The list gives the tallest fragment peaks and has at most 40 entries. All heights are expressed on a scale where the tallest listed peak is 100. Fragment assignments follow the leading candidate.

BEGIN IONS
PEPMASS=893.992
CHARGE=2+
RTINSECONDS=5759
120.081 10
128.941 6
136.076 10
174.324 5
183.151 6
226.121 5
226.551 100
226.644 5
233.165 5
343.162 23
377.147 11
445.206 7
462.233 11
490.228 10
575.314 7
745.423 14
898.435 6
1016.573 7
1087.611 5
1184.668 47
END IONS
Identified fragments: 745.423 y6+; 1016.573 y9+; 1087.611 y10+; 1184.668 y11+; 343.162 b3+; 490.228 b4+; 462.233 a4+; 377.147 int NDF; 120.081 immonium F
Assignment: LNDFLPAGLTPTWTIK (0.90)
Modifications: none
Intensity explained: 46%
Backbone bonds with an ion: 6 of 15
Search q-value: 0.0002
Residues whose order the peaks leave open: L1-D3, G8-T10, P11-K16

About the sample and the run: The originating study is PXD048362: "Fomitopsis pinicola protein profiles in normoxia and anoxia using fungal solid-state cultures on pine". The specimen is from Fomitopsis pinicola. Proteins were proteolysed with trypsin. The instrument used was Orbitrap Exploris 480.